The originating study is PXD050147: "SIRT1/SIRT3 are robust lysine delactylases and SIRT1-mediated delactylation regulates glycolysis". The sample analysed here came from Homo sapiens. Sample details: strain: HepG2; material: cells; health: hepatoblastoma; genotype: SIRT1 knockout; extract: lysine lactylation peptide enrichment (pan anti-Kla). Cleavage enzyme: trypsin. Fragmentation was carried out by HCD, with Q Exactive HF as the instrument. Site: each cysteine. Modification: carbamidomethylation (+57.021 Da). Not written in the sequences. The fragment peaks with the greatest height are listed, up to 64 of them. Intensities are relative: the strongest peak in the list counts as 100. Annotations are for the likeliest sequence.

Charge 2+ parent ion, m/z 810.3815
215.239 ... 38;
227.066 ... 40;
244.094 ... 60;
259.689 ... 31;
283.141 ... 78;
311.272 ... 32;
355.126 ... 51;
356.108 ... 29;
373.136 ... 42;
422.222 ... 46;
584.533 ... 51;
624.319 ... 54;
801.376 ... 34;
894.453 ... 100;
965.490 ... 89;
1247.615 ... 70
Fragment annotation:
422.222	y4
894.453	y8
965.490	y9 +A
1247.615	y12 +PGQ
624.319	y12++
244.094	b2 +QD
373.136	b3 +E
227.066	b2-NH3
355.126	b3-H2O
356.108	b3-NH3
801.376	precursor-H2O++
283.141	int(PGQ)
Peptide candidates:
  QDEPGQAGSQK(+72.02)SSTK (0.40)
Observed mass: 1618.748 Da